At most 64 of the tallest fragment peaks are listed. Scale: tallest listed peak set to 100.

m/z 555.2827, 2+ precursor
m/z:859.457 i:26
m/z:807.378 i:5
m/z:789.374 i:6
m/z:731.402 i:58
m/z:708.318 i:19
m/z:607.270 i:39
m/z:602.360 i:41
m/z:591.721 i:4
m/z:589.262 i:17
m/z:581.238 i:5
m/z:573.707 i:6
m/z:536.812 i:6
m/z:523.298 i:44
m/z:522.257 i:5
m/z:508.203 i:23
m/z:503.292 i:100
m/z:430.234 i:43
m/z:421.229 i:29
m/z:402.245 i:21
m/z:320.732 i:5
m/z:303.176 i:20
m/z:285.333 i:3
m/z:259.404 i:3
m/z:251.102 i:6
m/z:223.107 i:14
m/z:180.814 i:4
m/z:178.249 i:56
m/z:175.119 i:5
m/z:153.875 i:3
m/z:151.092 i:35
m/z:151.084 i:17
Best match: SYQEVTVQR (0.99)
Elemental formula: C47H76N14O17 | Precursor error: -0.4 ppm | Share of listed intensity explained: 71% | Backbone bonds with an ion: 7 of 8 | From protein: Protein zer-1 homolog (ZER1, Q7Z7L7) | Species: Homo sapiens | Neutral mass: 1108.551 Da | Stretches of unproven order: S1-Y2
Peak assignments:
m/z:859.457 i:26 id:y7
m/z:807.378 i:5 id:b7
m/z:789.374 i:6 id:b7-H2O
m/z:731.402 i:58 id:y6
m/z:708.318 i:19 id:b6
m/z:607.270 i:39 id:b5
m/z:602.360 i:41 id:y5
m/z:591.721 i:4 id:?
m/z:589.262 i:17 id:b5-H2O
m/z:581.238 i:5 id:?
m/z:573.707 i:6 id:?
m/z:536.812 i:6 id:?
m/z:523.298 i:44 id:?
m/z:522.257 i:5 id:?
m/z:508.203 i:23 id:b4
m/z:503.292 i:100 id:y4
m/z:430.234 i:43 id:y7++
m/z:421.229 i:29 id:y7-H2O++
m/z:402.245 i:21 id:y3
m/z:320.732 i:5 id:?
m/z:303.176 i:20 id:y2
m/z:285.333 i:3 id:?
m/z:259.404 i:3 id:?
m/z:251.102 i:6 id:b2
m/z:223.107 i:14 id:a2
m/z:180.814 i:4 id:?
m/z:178.249 i:56 id:?
m/z:175.119 i:5 id:y1
m/z:153.875 i:3 id:?
m/z:151.092 i:35 id:?
m/z:151.084 i:17 id:?

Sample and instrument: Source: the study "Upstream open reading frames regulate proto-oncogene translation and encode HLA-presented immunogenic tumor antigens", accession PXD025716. The sample originates from Homo sapiens. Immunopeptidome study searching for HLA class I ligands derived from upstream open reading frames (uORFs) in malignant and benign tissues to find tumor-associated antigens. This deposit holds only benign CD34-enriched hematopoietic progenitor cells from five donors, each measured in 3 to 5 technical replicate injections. Sample conditions: material: CD34-enriched hematopoietic progenitor cells from mobilized blood; clinical group: benign (no hematological malignancy); extract: HLA class I peptides (W6/32 immunoaffinity); method: nano-LC-MS/MS, Orbitrap Fusion Lumos, CID, positive. The spectra come from peptides that were not subjected to protease digestion. Fragmentation | CID.